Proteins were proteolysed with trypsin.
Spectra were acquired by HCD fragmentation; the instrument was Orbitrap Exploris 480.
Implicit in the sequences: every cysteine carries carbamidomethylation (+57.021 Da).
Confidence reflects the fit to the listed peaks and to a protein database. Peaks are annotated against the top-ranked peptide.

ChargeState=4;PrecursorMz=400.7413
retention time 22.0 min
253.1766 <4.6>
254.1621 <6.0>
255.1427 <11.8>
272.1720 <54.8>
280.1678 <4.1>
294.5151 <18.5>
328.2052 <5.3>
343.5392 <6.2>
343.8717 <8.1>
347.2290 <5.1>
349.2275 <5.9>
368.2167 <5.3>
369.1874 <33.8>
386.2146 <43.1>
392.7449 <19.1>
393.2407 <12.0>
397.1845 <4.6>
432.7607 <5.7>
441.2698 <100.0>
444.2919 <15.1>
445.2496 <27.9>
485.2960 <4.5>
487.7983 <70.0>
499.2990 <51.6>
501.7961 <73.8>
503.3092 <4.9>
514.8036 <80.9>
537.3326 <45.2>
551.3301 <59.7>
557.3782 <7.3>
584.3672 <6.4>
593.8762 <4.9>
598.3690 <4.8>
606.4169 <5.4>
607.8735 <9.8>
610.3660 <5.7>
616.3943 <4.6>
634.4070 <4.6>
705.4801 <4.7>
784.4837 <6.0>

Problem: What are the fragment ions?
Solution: 254.16 (b2) | 255.14 (y2-NH3) | 272.17 (y2) | 368.22 (b6++) | 369.19 (b3) | 386.21 (y3) | 445.25 (b8++) | 499.30 (y4) | 501.80 (b9++) | 551.33 (b10++) | 598.37 (y5) | 607.87 (b11++) | 634.41 (internal-PIRPGI)

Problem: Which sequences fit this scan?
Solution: {"RPDPIRPGIVLNPR": "confident, 99%"}

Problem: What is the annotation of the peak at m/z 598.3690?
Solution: mz=598.3690; ion=y5; description=the last 5 residues (VLNPR), charge 1+